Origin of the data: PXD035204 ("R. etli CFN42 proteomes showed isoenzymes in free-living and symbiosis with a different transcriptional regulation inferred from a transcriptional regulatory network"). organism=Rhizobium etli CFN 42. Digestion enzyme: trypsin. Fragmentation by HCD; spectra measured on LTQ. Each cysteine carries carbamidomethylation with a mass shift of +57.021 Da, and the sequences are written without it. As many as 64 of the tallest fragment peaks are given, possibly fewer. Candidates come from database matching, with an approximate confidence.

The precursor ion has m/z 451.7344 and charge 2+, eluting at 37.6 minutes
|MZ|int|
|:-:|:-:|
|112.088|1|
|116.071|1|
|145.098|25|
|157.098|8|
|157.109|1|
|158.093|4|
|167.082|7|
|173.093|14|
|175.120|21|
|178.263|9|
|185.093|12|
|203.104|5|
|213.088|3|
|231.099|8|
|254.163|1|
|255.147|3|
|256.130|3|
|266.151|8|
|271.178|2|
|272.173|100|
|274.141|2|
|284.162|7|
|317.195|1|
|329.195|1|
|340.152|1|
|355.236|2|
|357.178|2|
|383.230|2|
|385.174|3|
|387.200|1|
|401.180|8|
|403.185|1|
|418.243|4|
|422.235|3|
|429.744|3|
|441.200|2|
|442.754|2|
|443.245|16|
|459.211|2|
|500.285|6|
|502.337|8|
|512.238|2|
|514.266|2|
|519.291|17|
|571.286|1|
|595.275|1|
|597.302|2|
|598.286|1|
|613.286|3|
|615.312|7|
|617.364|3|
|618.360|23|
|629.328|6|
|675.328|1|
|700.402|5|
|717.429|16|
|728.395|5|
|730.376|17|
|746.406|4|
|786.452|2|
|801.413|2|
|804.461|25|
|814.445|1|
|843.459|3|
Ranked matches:
1. TATEIDPR	high, 99%
Modified residues: none | Elemental formula: C37H63N11O15 | Precursor mass error: +4.1 ppm | Explained intensity: 53% | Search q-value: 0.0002 | From protein: Imidazoleglycerol-phosphate dehydratase (hisB, Q2KE56) | Location: 182-189 | Protein's organism: Rhizobium etli | Precursor neutral mass: 901.454 Da | Residues whose order the peaks leave open: none
Fragment annotation: {"112.088": "R-NH3 immonium", "145.098": "a2", "157.109": "y1-H2O", "158.093": "y1-NH3", "173.093": "b2", "175.120": "y1", "185.093": "int DP-CO", "203.104": "int TE-CO", "213.088": "int DP", "231.099": "int TE", "254.163": "y2-H2O", "255.147": "y2-NH3", "256.130": "b3-H2O", "272.173": "y2", "274.141": "b3", "357.178": "y6-NH3++", "385.174": "b4-H2O", "387.200": "y3", "403.185": "b4", "459.211": "int TEID", "500.285": "y4", "613.286": "b6-H2O", "629.328": "y5", "730.376": "y6", "801.413": "y7"}
Probably mixed in: REDLTIR (2+), giving b3 401.180, y4 502.337, b4 514.266, b5 615.312, y5 617.364, b6 728.395, y6 746.406